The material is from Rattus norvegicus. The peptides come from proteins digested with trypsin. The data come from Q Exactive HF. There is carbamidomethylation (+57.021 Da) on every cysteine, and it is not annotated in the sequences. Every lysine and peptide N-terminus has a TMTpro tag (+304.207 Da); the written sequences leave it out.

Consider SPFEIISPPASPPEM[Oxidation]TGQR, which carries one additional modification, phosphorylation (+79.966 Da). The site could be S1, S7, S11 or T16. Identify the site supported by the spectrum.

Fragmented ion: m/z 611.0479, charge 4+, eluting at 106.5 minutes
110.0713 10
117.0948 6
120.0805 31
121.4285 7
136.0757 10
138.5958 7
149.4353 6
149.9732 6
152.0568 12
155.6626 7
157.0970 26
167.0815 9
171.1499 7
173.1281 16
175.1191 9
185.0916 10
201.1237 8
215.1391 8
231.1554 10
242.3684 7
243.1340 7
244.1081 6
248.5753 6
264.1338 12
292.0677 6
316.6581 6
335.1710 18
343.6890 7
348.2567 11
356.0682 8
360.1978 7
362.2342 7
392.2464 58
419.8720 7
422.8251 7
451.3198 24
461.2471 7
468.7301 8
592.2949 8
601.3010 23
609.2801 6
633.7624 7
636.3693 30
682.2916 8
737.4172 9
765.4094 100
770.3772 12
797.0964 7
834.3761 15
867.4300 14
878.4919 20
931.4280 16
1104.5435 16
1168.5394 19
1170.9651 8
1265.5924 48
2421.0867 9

y11^2+ at 633.7624 and y12^2+ at 682.2916 will fit S11 but will not fit S7. What is seen for y4 at 461.2471, y7 at 834.3761 and y8 at 931.4280 fits S11 and does not fit T16. On the basis of b1 at 392.2464, b3 at 636.3693 and b4 at 765.4094, the site that fits is S11, not S1. The answer is S11, corresponding to SPFEIISPPAS[Phospho]PPEM[Oxidation]TGQR.

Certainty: very high
Peak annotations: imm F at 120.0805 | internal SP-CO at 157.0970 | internal SP-H2O at 167.0815 | internal IS-CO at 173.1281 | y1 at 175.1191 | internal SP at 185.0916 | internal IS at 201.1237 | internal EI-CO at 215.1391 | internal EI at 243.1340 | y3 at 360.1978 | b1 at 392.2464 | y4 at 461.2471 | y11^2+ at 633.7624 | b3 at 636.3693 | y12^2+ at 682.2916 | a4 at 737.4172 | b4 at 765.4094 | y7-CH4SO at 770.3772 | y7 at 834.3761 | y8-CH4SO at 867.4300 | b5 at 878.4919 | y8 at 931.4280 | y11-H3PO4 at 1168.5394 | y12-H3PO4 at 1265.5924